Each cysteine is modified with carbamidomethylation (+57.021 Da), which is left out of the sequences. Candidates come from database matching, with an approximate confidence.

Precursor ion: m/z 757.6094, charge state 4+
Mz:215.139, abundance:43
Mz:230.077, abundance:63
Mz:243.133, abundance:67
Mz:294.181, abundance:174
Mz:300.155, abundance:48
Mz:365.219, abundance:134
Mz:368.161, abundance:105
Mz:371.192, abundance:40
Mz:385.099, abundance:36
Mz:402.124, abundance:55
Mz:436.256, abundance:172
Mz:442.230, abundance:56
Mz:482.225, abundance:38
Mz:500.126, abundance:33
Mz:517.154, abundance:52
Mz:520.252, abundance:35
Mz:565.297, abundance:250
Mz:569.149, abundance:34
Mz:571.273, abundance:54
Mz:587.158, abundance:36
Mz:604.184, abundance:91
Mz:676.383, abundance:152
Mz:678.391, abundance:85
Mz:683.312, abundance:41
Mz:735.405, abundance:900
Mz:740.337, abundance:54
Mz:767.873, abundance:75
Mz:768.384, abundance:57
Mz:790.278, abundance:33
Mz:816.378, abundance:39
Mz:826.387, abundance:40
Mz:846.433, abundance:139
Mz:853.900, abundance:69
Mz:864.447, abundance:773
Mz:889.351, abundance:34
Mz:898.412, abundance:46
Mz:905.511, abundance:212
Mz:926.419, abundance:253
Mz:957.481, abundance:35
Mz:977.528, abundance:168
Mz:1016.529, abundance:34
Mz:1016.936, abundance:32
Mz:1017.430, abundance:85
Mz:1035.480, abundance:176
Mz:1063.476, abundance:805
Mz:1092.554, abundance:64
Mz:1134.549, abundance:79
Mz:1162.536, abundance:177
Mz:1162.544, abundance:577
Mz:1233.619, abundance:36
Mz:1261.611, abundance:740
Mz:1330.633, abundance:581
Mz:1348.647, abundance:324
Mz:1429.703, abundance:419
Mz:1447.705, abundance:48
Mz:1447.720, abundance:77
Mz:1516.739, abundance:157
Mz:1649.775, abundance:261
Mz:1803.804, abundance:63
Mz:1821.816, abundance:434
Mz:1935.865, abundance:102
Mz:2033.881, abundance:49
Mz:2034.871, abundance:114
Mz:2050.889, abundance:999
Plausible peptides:
1. RYEAYGWHVVSVSDGDNDLEGIEAAFK 0.99
Calculated mass: 3026.4046 Da
Backbone bonds with an ion: 21 of 26
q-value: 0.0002
Source protein: Transketolase (BJF96_g2608, A0A2J8FS45)
Residues: 207-233
Taxon: Verticillium dahliae
Order not fixed by the main ion series: R1-A4, G21-I22, F26-K27
Annotation: 2050.889 (b18) | 735.405 (y7) | 1063.476 (b8) | 864.447 (y8) | 1261.611 (b10) | 1330.633 (b11-18) | 1162.544 (b9) | 1821.816 (b16) | 1429.703 (b12-18) | 1348.647 (b11) | 1649.775 (b14) | 926.419 (b7) | 565.297 (y5) | 1035.480 (a8) | 294.181 (y2) | 436.256 (y4) | 977.528 (y9) | 1516.739 (b13-18) | 846.433 (y8-18) | 365.219 (y3) | 2034.871 (b18-17 13C) | 1935.865 (b17) | 1017.430 (b18-17^2+) | 1134.549 (a9) | 767.873 (b13^2+) | 853.900 (b15^2+) | 243.133 (internal-LE) | 1092.554 (y10) | 230.077 (internal-DN) | 1803.804 (b16-18) | 402.124 (internal-DGDN) | 740.337 (b6) | 2033.881 (b18-17) | 300.155 (internal-LEG) | 1447.705 (b12) | 215.139 (internal-LE-28) | 683.312 (b5) | 371.192 (internal-GIEA) | 816.378 (b14-18^2+) | 1233.619 (a10) | 520.252 (b4) | 1016.936 (b18-18^2+)

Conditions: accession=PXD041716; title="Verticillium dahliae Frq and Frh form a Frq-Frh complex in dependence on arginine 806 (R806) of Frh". Sample origin: Verticillium dahliae JR2. Recorded for this sample: strain: JR2; material: mycelium; medium: simulated xylem medium; time: 2 days; extract: GFP pull-down eluate. Cleavage enzyme: trypsin. The peptides were measured on Q Exactive HF. Where isotope peaks gave a fragment's charge, it was converted to its singly charged m/z.